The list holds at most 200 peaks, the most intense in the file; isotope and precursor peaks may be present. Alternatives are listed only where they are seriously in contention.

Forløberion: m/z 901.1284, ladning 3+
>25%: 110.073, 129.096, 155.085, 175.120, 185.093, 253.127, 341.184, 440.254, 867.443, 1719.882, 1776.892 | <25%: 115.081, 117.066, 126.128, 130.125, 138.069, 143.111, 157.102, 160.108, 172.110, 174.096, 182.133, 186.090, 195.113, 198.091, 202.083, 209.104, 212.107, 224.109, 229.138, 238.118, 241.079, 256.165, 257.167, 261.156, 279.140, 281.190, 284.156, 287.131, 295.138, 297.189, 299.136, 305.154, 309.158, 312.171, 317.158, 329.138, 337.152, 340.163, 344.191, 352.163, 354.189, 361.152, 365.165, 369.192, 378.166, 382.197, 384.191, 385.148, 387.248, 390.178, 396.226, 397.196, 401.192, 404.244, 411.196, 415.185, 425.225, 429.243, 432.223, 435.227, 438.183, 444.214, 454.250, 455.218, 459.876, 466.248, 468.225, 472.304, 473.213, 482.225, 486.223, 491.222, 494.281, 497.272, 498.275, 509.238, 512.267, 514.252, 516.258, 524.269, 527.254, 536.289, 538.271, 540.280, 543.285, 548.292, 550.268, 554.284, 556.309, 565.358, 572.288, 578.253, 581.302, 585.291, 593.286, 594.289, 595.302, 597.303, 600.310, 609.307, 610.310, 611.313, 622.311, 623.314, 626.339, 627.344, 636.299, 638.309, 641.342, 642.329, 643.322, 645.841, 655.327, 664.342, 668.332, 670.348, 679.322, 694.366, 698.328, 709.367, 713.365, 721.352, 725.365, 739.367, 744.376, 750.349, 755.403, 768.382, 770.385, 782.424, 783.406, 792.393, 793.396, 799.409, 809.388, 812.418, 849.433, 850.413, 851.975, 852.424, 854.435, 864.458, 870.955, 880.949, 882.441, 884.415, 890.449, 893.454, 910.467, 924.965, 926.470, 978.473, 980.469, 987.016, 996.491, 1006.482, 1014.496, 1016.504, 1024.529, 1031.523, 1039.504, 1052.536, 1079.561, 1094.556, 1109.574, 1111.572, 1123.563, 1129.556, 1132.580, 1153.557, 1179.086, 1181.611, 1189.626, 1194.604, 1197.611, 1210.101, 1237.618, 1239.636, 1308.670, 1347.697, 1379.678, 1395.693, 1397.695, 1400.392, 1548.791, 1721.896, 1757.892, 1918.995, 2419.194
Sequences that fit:
- [Acetyl]-AAVGVGGSAAAAGPGAVSAGALEPGSATAAHR - 0.99
Modifications: acetylation on the N-terminus
Error: +2.0 ppm
Share of listed intensity explained: 43%
Bonds covered: 22 of 31
Residues the ladder does not order: A1-A2, S8-A10, G15-V17, G20-A21, A27-T28, A29-H31
Assigned peaks: 110.07 (immonium H); 126.13 (reporter); 175.12 (y1); 185.09 (b2); 202.08 (int. GGS); 209.10 (int. AH); 256.17 (a3); 257.17 (a3 isotope); 284.16 (b3); 305.15 (y6-NH3^2); 341.18 (b4); 425.23 (y9-H2O^2); 440.25 (b5); 454.25 (y4); 497.27 (b6); 498.28 (b6 isotope); 536.29 (b7-H2O); 538.27 (y5-NH3); 554.28 (b7); 609.31 (y6-NH3); 610.31 (y6-NH3 isotope); 626.34 (y6); 645.84 (y14-H2O^2); 694.37 (b9-H2O); 713.37 (y7); 739.37 (y16-NH3^2); 755.40 (a10); 770.39 (y8); 783.41 (b10); 849.43 (y9-H2O); 850.41 (y9-NH3); 854.44 (b11); 867.44 (y9); 978.47 (y10-H2O); 987.02 (y23-NH3^2); 996.49 (y10); 1079.56 (b14); 1094.56 (y26-NH3^2); 1109.57 (y11); 1237.62 (y13); 1308.67 (y14); 1395.69 (y15); 1548.79 (y17-NH3); 1719.88 (y19); 1776.89 (y20); 1919.00 (y22)

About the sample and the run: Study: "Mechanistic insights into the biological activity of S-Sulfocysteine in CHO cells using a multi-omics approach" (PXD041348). The sample is from Cricetulus griseus. Experimental condition: run type: fraction series; strain: CHO-K1 GS; material: cells; extract: tryptic peptides, high pH reversed-phase fraction; fraction: fraction 2. Proteolysis: trypsin. The data come from timsTOF Pro.